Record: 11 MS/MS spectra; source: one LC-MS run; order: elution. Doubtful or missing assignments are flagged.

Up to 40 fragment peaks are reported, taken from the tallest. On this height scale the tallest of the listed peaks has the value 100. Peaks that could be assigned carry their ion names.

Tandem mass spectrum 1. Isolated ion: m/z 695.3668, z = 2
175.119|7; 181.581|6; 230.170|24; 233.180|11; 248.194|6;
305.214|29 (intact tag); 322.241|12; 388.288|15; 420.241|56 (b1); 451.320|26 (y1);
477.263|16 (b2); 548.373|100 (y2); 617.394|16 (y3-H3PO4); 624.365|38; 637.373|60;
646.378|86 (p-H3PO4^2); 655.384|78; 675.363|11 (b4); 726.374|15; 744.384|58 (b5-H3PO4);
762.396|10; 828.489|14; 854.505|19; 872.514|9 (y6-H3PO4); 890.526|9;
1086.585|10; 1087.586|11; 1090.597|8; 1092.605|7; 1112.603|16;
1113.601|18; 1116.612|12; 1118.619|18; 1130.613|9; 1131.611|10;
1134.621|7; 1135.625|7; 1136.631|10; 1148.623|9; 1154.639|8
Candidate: (tmtpro)-DGPTS(ph)PK(tmtpro) (confidence 99%)
Modified residues: a TMTpro tag on the N-terminus, phosphorylation on S5 and a TMTpro tag on K7 | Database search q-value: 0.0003 | Protein match: PH-interacting protein (Phip, Q8VDD9) | Protein's organism: Mus musculus | Neutral mass: 1388.719 Da | Order taken from the database: P3-T4

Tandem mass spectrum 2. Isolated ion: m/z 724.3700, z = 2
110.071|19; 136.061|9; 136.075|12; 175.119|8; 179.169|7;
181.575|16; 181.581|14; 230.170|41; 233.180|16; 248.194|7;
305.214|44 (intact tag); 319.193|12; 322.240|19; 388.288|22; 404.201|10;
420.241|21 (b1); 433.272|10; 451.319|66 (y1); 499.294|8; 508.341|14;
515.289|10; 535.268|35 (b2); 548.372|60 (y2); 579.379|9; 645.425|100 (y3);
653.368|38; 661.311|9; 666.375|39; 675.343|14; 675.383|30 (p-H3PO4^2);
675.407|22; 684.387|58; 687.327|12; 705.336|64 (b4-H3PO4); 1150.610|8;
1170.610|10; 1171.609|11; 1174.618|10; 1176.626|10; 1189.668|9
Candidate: (tmtpro)-DDTS(ph)PPK(tmtpro) (confidence 85%); (tmtpro)-DDT(ph)SPPK(tmtpro) (confidence 10%)
The doubt is over which residue is modified.
Modified residues: a TMTpro tag on the N-terminus, phosphorylation on S4 and a TMTpro tag on K7 | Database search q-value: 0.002 | Protein match: Rho GTPase-activating protein 21 (Arhgap21, Q6DFV3) | Protein's organism: Mus musculus | Neutral mass: 1446.725 Da | Order taken from the database: T3-S4

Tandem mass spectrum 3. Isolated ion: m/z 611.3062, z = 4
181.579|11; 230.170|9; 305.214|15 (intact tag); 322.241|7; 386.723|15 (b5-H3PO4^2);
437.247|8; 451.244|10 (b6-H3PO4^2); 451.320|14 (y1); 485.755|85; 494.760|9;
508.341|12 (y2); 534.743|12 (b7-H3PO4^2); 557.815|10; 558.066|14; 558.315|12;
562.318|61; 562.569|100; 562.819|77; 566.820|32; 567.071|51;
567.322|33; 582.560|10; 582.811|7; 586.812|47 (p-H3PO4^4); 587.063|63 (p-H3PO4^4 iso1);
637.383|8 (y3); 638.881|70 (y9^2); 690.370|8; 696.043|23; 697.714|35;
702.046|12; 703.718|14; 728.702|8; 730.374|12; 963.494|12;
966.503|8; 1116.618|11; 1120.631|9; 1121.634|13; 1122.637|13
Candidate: (tmtpro)-QGS(ph)GRES(ph)PSLVSREGK(tmtpro) (confidence 85%); something else (confidence 15%)
Modified residues: a TMTpro tag on the N-terminus, phosphorylation on S3, phosphorylation on S7 and a TMTpro tag on K16 | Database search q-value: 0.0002 | Protein match: Ataxin-2-like protein (Atxn2l, Q7TQH0) | Protein's organism: Mus musculus | Neutral mass: 2441.196 Da | Order taken from the database: Q1-S7, P8-R13

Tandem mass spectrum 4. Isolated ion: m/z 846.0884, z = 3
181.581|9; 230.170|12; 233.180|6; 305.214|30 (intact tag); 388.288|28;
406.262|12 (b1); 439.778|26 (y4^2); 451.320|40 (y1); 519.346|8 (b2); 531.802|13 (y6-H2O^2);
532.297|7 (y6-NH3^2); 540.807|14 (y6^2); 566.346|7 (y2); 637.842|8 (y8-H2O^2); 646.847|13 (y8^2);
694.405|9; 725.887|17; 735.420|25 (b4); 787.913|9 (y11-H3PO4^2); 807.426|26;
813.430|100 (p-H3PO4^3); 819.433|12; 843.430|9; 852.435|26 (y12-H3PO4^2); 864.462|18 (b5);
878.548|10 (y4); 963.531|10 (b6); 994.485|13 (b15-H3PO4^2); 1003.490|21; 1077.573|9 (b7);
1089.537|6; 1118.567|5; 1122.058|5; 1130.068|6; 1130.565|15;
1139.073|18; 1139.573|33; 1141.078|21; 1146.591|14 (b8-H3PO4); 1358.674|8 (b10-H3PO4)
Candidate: (tmtpro)-TLTDEVNS(ph)PDSDRRDK(tmtpro) (confidence 98%)
Modified residues: a TMTpro tag on the N-terminus, phosphorylation on S8 and a TMTpro tag on K16 | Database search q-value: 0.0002 | Protein match: SWI/SNF complex subunit SMARCC2 (Smarcc2, Q6PDG5) | Protein's organism: Mus musculus | Neutral mass: 2535.243 Da | Order taken from the database: T3-D4, P9-D10, S11-D12

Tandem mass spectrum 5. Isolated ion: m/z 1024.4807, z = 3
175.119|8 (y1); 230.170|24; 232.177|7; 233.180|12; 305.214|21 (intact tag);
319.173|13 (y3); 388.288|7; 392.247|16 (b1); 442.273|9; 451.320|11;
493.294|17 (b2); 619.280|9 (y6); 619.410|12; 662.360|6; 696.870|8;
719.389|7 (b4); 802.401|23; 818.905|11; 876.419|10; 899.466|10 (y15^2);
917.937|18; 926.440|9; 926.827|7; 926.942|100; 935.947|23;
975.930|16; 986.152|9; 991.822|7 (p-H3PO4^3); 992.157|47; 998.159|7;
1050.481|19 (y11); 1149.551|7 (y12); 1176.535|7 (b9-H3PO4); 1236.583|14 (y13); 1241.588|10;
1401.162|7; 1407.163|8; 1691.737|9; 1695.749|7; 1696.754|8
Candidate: (tmtpro)-STPES(ph)GESDK(tmtpro)ESVGSSSLGNEGSR (confidence 65%); (tmtpro)-STPESGES(ph)DK(tmtpro)ESVGSSSLGNEGSR (confidence 20%)
The doubt is over which residue is modified.
Protein match: OTU domain-containing protein 7B (Otud7b, B2RUR8) | Protein's organism: Mus musculus | Neutral mass: 3070.420 Da

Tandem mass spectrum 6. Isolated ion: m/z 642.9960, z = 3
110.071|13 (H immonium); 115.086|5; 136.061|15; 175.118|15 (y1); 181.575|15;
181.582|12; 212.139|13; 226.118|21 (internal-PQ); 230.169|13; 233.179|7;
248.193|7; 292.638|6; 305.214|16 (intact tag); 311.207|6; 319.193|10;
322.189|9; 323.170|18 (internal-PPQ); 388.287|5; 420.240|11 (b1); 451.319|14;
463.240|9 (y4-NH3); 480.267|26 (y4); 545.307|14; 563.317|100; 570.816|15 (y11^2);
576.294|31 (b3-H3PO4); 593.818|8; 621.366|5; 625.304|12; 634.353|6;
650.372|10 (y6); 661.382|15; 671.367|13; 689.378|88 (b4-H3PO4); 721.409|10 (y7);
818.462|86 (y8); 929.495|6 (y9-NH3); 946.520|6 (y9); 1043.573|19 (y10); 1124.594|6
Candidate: (tmtpro)-DSS(ph)LPPQPAGIPAHR (confidence 55%); (tmtpro)-DS(ph)SLPPQPAGIPAHR (confidence 40%)
The doubt is over which residue is modified.
Protein match: FK506-binding protein 15 (Fkbp15, Q6P9Q6) | Protein's organism: Mus musculus | Neutral mass: 1925.966 Da

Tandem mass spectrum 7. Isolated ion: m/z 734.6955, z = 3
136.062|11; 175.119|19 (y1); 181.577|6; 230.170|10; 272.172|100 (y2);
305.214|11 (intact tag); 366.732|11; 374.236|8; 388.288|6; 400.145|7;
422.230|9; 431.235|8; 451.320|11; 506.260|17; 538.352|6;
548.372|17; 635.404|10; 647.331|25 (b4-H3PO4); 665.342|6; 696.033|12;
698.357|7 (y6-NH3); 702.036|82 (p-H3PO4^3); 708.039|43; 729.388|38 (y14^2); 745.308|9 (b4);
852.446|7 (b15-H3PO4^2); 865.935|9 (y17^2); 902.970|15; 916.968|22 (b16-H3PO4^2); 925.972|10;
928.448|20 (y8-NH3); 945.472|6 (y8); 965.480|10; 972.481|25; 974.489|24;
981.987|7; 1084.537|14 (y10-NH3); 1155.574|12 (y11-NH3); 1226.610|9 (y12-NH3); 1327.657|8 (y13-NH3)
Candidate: (tmtpro)-S(ph)TGDITAAGVTEASREPR (confidence 85%); something else (confidence 15%)
Modified residues: a TMTpro tag on the N-terminus and phosphorylation on S1 | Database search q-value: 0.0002 | Protein match: Tight junction protein 2 (Tjp2, Q9Z0U1) | Protein's organism: Mus musculus | Neutral mass: 2201.065 Da | Order taken from the database: T2-D4, I5-V10, T11-E16

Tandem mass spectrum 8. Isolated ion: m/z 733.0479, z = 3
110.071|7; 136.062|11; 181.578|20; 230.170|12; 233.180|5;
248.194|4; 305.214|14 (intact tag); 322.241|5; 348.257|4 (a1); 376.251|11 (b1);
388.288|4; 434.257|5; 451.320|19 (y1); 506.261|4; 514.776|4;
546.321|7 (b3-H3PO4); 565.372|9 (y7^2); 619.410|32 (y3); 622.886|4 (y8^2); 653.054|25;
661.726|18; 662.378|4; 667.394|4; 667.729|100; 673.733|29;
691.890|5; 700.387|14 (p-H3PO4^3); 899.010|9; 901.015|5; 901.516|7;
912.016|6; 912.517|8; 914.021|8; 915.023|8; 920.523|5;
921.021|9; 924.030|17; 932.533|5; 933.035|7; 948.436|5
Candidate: (tmtpro)-ATS(ph)AAS(ph)DRQIIPAK(tmtpro) (confidence 65%); (tmtpro)-AT(ph)SAAS(ph)DRQIIPAK(tmtpro) (confidence 20%); something else (confidence 15%)
The doubt is over which residue is modified.
Protein match: ARL14 effector protein (Arl14ep, Q8BIX3) | Protein's organism: Mus musculus | Neutral mass: 2196.122 Da

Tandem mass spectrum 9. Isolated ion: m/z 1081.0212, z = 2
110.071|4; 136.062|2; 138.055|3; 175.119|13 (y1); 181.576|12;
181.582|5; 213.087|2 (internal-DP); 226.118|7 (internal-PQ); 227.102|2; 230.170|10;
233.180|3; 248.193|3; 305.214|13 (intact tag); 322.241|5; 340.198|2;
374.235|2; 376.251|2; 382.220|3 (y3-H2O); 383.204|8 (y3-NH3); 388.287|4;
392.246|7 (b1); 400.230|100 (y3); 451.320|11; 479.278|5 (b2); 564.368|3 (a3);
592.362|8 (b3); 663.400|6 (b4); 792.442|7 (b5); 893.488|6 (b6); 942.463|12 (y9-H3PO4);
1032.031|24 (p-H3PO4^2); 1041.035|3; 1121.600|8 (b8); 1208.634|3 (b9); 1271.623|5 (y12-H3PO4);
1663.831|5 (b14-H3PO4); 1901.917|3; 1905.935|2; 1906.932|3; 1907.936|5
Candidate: (tmtpro)-SSLAETLDSTGS(ph)LDPQR (confidence 65%); (tmtpro)-SSLAETLDST(ph)GSLDPQR (confidence 30%); (tmtpro)-SSLAETLDS(ph)TGSLDPQR (confidence 5%)
The doubt is over which residue is modified.
Protein match: Solute carrier family 23 member 2 (Slc23a2, Q9EPR4) | Protein's organism: Mus musculus | Neutral mass: 2160.028 Da

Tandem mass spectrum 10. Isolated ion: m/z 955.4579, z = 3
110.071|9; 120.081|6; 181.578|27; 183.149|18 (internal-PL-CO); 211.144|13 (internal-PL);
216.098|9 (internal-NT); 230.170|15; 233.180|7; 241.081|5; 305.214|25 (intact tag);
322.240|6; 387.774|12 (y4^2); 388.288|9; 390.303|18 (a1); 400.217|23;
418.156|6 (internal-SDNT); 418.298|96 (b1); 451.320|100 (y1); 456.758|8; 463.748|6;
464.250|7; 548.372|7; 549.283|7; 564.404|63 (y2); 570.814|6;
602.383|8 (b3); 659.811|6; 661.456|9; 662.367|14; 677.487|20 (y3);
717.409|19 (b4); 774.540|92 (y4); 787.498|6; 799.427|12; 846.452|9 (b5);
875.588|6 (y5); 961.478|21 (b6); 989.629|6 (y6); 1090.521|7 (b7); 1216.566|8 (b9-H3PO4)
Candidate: (tmtpro)-LPSDEDES(ph)GTEESDNTPLLK(tmtpro) (confidence 65%); (tmtpro)-LPSDEDESGTEES(ph)DNTPLLK(tmtpro) (confidence 25%); (tmtpro)-LPSDEDESGT(ph)EESDNTPLLK(tmtpro) (confidence 10%)
The doubt is over which residue is modified.
Neutral mass: 2863.352 Da

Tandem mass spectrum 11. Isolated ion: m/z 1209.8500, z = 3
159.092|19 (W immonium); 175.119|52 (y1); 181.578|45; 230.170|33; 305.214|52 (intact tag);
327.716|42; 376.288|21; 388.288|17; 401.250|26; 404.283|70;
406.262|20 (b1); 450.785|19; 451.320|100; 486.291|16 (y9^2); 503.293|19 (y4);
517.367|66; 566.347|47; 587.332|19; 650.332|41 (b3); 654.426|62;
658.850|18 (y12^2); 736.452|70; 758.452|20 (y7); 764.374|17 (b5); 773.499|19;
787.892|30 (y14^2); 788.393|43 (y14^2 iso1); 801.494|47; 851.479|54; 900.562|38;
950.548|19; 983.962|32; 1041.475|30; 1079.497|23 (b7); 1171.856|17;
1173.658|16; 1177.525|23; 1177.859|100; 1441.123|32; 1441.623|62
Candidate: (tmtpro)-TEDGGWEWS(ph)DDEFDEESEEGRAAISQLR (confidence 90%)
Modified residues: a TMTpro tag on the N-terminus and phosphorylation on S9 | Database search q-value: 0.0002 | Neutral mass: 3626.528 Da | Order taken from the database: E2-D3, W6-E7, W8-D14, S17-E19, G20-R21, A22-I24, S25-L27

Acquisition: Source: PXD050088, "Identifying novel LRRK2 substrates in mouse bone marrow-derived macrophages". The sample was sourced from Mus musculus. The study asks how the Parkinson's disease-linked LRRK2 G2019S variant, and a kinase-dead D1994A mutant, change LRRK2 substrate phosphorylation in mouse bone marrow-derived macrophages after lysosomal damage. Wild-type and mutant macrophages, untreated or treated with LLOMe, were compared by TMTpro 16-plex proteomics and phosphoproteomics with four replicates per condition. Cells lysed in urea buffer, reduced, alkylated, digested with LysC and trypsin, TMTpro 16-plex labelled and pooled. Phosphopeptides enriched by sequential metal oxide affinity chromatography (SMOAC), basic reversed-phase fractionated, analysed on an Orbitrap Eclipse with HCD MS2 or SPS MS3. Recorded for this sample: material: bone marrow-derived macrophages. Proteins were proteolysed with trypsin. Run on Orbitrap Eclipse, fragmented with HCD.